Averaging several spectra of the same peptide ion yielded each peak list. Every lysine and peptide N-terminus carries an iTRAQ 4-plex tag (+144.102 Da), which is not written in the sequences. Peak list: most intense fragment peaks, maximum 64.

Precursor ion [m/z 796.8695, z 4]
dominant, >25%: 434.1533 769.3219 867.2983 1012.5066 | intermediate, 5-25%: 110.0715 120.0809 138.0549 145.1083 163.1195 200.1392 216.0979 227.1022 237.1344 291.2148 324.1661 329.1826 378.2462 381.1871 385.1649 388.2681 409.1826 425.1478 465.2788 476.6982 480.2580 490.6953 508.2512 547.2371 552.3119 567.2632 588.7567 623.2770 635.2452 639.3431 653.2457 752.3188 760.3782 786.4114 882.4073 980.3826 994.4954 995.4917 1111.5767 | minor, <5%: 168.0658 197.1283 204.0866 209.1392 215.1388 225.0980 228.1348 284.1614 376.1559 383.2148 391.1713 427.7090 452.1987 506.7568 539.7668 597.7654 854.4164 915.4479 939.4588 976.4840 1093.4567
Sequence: THS[Phospho]DSDILTNIEDPSSHVPEFSSSSK (0.80); THSDS[Phospho]DILTNIEDPSSHVPEFSSSSK (0.15)
The doubt is over which residue is modified.
From protein: Fibrinogen alpha chain (Fga, E9PV24); Protein positions: 486-511; Organism: Mus musculus
Marked peaks for the leading candidate:
y1	291.2148
y2	378.2462
y3	465.2788
y4	552.3119
y5	639.3431
y6	786.4114
y7	915.4479
y8	1012.5066
y8++	506.7568
y9	1111.5767
y13++	760.3782
y15++	882.4073
b2	383.2148
b6	867.2983
b6++	434.1533
b7	980.3826
b7++	490.6953
b8++	547.2371
b9++	597.7654
y8-H2O	994.4954
b4-H3PO4	567.2632
b6-H3PO4	769.3219
b6-H3PO4++	385.1649
b6-H2O++	425.1478
b8-H3PO4	995.4917
b9-H2O++	588.7567
internal-VP	197.1283
internal-NI-CO	200.1392
internal-HV-CO	209.1392
internal-LT	215.1388
internal-TN	216.0979
internal-SH	225.0980
internal-PE	227.1022
internal-NI	228.1348
internal-HV	237.1344
internal-SHV	324.1661
internal-LTN	329.1826
internal-PSSH	409.1826
internal-PSSHV	508.2512
imm. H	110.0715
imm. F	120.0809
intact tag	145.1083

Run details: The origin of the sample is Mus musculus. Fragmentation was carried out by HCD.